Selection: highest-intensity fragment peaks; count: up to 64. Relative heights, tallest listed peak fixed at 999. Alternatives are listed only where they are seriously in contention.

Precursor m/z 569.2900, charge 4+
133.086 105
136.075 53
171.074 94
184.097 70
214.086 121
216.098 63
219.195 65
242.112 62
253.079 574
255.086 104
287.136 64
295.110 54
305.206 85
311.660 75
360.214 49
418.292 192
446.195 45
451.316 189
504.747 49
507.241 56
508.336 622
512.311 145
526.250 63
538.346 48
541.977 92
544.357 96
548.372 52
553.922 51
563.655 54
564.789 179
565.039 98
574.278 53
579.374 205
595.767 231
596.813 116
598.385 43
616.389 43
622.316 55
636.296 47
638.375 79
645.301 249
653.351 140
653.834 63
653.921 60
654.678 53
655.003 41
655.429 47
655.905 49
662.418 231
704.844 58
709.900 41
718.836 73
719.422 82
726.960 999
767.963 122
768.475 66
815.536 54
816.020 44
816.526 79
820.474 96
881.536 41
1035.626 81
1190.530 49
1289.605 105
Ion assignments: y1 +K[+304.2054] (451.316), y2 +G (508.336), y3 +A (579.374), b2 +FM[+15.9949] (295.110), b7 2+ (446.195), b10 +VAE (1190.530), b10 2+ (595.767), b11 +V (1289.605), b11 2+ (645.301), b12 2+ +F (718.836), y4-H2O (662.418), y6-H2O (820.474), b11-H2O 2+ (636.296), prec-H2O 4+ (564.789), prec-NH3 4+ (565.039), GTAG internal (287.136)
Top candidate: FM[+15.9949]SQPFHVAEVFTGTAGK[+304.2054]
Estimated probability: 90%
Close rivals: nothing close
PTMs: oxidation on M2 and an iTRAQ 8-plex tag on K18
Precursor mass error: -6.5 ppm
Matched intensity: 34%
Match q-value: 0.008
Protein: ATP synthase subunit beta (atpB, B7FS46)
Location: 439-456
Species: Phaeodactylum tricornutum
Neutral mass: 2273.131 Da
Order not shown by the fragments: F1-M2, S3-H7, V8-E10, T13-T15

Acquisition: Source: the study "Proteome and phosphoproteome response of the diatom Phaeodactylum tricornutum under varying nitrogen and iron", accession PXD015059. The sample originates from Phaeodactylum tricornutum. The sample: material: cells. The proteins had been digested by trypsin. The mass spectrometer was LTQ Orbitrap Velos.